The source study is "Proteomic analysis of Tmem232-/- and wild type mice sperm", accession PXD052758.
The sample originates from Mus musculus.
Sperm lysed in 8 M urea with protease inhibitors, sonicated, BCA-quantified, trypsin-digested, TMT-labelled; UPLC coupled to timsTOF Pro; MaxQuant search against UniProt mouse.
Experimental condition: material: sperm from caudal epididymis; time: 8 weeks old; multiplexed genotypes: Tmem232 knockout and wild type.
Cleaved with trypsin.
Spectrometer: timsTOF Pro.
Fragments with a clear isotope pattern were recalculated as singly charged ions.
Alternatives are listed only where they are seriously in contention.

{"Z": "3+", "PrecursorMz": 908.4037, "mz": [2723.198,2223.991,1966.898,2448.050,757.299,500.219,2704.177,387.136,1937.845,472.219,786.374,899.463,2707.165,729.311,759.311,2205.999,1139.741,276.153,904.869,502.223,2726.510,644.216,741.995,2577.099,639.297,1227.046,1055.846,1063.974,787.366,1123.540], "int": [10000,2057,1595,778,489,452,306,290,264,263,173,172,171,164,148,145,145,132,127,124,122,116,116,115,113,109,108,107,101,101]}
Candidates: {"C[Pyro-carbamidomethyl]KDLPC[Carbamidomethyl]PGTC[Carbamidomethyl]SVQGGSHIFTFDEK": 0.40}
Observed mass: 2722.189 Da
Fragment assignments:
- 276.153: y2
- 387.136: b3
- 500.219: b4
- 639.297: y5
- 729.311: a6
- 757.299: b6
- 786.374: y6
- 899.463: y7
- 1063.974: y19 2+
- 1123.540: y9
- 1937.845: b18
- 1966.898: y18
- 2205.999: y20-H2O
- 2223.991: y20
- 2448.050: b22
- 2577.099: b23
- 2723.198: prec